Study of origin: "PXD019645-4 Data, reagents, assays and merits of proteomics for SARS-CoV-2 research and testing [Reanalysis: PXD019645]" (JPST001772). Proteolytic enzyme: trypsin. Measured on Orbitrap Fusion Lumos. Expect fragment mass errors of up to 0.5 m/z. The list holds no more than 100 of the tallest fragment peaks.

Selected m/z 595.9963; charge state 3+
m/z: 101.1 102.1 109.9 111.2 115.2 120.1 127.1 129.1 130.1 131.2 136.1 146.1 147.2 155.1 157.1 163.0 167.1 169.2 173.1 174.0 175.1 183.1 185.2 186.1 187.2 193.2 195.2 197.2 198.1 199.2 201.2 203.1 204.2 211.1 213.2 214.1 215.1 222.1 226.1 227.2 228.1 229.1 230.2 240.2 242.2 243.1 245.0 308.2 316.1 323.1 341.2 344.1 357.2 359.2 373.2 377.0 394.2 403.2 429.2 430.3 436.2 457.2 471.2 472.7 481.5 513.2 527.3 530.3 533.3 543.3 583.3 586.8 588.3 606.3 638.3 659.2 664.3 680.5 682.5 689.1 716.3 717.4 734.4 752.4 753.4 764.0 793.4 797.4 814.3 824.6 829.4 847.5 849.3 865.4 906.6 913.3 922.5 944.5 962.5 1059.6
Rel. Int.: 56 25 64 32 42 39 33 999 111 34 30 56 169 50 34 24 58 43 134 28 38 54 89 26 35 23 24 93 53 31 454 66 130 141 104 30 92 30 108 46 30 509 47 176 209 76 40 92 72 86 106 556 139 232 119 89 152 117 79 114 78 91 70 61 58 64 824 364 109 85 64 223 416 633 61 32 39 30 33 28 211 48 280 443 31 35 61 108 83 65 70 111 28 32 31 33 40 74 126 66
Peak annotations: 101.1 a2+ | 129.1 b2+ | 147.2 y1+ | 242.2 b3+ | 357.2 b4+ | 373.2 y3+ | 430.3 y4+ | 527.3 y5+ | 530.3 y10++ | 638.3 y6-NH3+ | 734.4 y7-H2O+ | 752.4 y7+ | 753.4 y7+ M+1 | 824.6 b8+ | 847.5 y8-H2O+ | 962.5 y9+ | 1059.6 y10+
Peptide: GALDLEKPPLPQPGPEK (0.99)
Modified residues: none | Formula: C81H132N20O25 | Backbone bonds with an ion: 10 of 16 | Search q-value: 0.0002 | Stretches of unproven order: G1-A2, L5-K7, P9-L10, P11-Q12, P15-E16